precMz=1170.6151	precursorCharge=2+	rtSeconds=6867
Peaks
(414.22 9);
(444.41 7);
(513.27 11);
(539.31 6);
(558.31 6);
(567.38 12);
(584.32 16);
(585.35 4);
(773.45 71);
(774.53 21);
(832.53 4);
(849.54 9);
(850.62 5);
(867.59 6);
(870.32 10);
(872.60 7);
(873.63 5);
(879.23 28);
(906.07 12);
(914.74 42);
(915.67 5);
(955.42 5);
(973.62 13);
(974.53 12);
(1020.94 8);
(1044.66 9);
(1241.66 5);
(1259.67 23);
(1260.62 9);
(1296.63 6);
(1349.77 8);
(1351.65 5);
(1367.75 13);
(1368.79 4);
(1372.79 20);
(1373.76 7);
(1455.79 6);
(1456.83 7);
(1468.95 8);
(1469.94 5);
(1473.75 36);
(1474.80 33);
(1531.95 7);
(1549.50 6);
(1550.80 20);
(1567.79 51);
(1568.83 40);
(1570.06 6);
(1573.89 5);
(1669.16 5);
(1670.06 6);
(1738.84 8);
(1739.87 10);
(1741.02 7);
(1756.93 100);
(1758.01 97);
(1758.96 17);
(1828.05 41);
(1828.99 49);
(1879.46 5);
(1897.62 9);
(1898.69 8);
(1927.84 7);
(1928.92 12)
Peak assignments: 444.41 (y4); 558.31 (y5 +N); 773.45 (y7 +TN); 872.60 (y8 +V); 973.62 (y9 +T); 1044.66 (y10 +A); 1259.67 (y12 +NT); 1372.79 (y13 +L); 1473.75 (y14 +T); 1756.93 (y17 +PSV); 879.23 (y17^2); 1828.05 (y18 +A); 914.74 (y18^2); 414.22 (b4); 513.27 (b5 +V); 584.32 (b6 +A); 867.59 (b9 +PSV); 1296.63 (b13); 1367.75 (b14 +A); 1468.95 (b15 +T); 1567.79 (b16 +V); 955.42 (y9-H2O); 1241.66 (y12-H2O); 1455.79 (y14-H2O); 1456.83 (y14-NH3); 1738.84 (y17-H2O); 1739.87 (y17-NH3); 567.38 (b6-NH3); 849.54 (b9-H2O); 1349.77 (b14-H2O); 1550.80 (b16-NH3); 585.35 (b6 isotope); 774.53 (y7 isotope); 850.62 (b9-H2O isotope); 1260.62 (y12 isotope); 1368.79 (b14 isotope); 1373.76 (y13 isotope); 1469.94 (b15 isotope); 1474.80 (y14 isotope); 1568.83 (b16 isotope); 1741.02 (y17-NH3 isotope); 1758.01 (y17 isotope); 1828.99 (y18 isotope)
Peptide: DNAIVAPSVTLNTATVTNNPEAK (99%)
Elemental formula: C99H166N28O37 | Calculated monoisotopic mass: 2339.1969 Da | Intensity explained: 85% | Backbone bonds with an ion: 12 of 22 | Protein match: Putative hemagglutinin/hemolysin-related protein (Bd0209, Q6MR86) | Residues: 424-446 | Species: Bdellovibrio bacteriovorus | Neutral mass: 2339.216 Da

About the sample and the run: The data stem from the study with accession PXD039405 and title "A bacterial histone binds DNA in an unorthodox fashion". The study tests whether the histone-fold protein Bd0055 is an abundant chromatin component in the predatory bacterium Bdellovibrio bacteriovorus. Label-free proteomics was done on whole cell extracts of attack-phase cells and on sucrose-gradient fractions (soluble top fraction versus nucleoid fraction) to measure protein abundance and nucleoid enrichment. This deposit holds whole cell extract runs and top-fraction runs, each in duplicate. Experimental condition: organism: Bdellovibrio bacteriovorus; material: cells; extract: sucrose gradient top fraction (soluble cytosolic proteins); method: LTQ Orbitrap Velos, CID, 120 min stepped gradient. The peptides come from proteins digested with trypsin. Peptide fragmentation: CID. The fragment scans are low resolution (about ±0.5 m/z).